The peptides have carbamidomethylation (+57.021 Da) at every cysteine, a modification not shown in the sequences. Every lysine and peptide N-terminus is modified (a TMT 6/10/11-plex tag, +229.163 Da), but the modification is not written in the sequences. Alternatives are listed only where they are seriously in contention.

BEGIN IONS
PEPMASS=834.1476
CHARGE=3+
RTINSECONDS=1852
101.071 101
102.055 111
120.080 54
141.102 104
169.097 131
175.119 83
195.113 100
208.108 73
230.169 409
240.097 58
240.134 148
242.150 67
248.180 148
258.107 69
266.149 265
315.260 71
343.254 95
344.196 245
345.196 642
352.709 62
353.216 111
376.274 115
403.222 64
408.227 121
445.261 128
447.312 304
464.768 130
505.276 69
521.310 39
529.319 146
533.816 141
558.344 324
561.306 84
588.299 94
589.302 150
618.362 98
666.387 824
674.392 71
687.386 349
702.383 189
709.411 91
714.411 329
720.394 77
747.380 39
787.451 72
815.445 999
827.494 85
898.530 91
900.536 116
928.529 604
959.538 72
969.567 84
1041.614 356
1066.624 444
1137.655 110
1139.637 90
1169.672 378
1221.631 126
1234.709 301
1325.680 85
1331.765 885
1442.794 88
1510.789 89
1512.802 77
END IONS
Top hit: GGTLEQLIQPPAPAALPSELLR, probability 99%
Theoretical neutral mass: 2499.4264 Da; Mass error: -2.2 ppm; Share of listed intensity explained: 71%; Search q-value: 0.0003; Species: Qipengyuania flava
Fragment annotation: 175.119 y1 | 714.411 y6 | 827.494 y7 | 898.530 y8 | 969.567 y9 | 1066.624 y10 | 533.816 y10^2 | 1137.655 y11 | 1234.709 y12 | 1331.765 y13 | 666.387 y13^2 | 445.261 b3 | 558.344 b4 | 687.386 b5 | 815.445 b6 | 928.529 b7 | 1041.614 b8 | 1169.672 b9 | 1442.794 y14-17 | 787.451 a6 | 900.536 a7 | 141.102 int PA-28 | 169.097 int PA | 195.113 int PP | 240.097 int EQ-18 | 240.134 int APA | 242.150 int QL | 258.107 int EQ | 266.149 int PPA | 353.216 int PAAL | 408.227 int PAPAA | 505.276 int PPAPAA | 521.310 int PAPAAL | 101.071 Q immonium | 102.055 E immonium | 230.169 tag ion

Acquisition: Organism of origin: Qipengyuania flava. Experimental condition: strain: 21-3; genome: CP032228; material: cells; genotype: wild type; medium: 2216E marine broth in artificial seawater. The digestion used trypsin. MS2 spectra: HCD, acquired on Q Exactive Plus.